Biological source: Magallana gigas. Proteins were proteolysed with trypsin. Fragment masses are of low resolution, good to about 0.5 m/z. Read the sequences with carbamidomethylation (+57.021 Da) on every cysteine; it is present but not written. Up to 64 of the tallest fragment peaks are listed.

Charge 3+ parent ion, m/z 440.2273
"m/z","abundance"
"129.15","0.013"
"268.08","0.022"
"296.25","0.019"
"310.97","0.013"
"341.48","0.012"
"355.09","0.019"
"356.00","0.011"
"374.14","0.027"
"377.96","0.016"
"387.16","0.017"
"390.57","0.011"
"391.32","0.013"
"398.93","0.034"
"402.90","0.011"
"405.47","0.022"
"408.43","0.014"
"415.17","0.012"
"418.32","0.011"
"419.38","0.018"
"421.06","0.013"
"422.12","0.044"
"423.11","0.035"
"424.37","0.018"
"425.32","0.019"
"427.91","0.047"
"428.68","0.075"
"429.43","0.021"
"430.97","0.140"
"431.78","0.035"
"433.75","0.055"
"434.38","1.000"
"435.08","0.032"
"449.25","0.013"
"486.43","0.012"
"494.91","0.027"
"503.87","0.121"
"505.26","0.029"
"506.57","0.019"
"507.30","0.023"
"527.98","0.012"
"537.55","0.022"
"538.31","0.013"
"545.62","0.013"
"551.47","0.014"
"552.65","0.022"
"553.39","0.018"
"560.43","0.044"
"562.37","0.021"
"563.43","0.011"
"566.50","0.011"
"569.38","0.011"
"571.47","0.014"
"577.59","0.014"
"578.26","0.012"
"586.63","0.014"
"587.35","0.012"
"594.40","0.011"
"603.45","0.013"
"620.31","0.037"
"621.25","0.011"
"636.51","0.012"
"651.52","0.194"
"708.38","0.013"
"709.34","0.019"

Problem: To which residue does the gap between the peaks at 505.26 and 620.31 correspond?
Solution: The spacing comes out at 115.05. That corresponds to aspartate (D), residue mass 115.03.

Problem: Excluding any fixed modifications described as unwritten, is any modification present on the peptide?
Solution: Negative.

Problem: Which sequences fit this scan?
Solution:
1. QAIKEEDMQVK [0.99]

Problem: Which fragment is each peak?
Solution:
430.97: y7-H2O^2
434.38: prec-H2O^3
503.87: y8^2
505.26: y4
560.43: y9^2
620.31: y5
621.25: y5 13C

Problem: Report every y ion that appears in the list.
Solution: y4, y5, y8 and y9.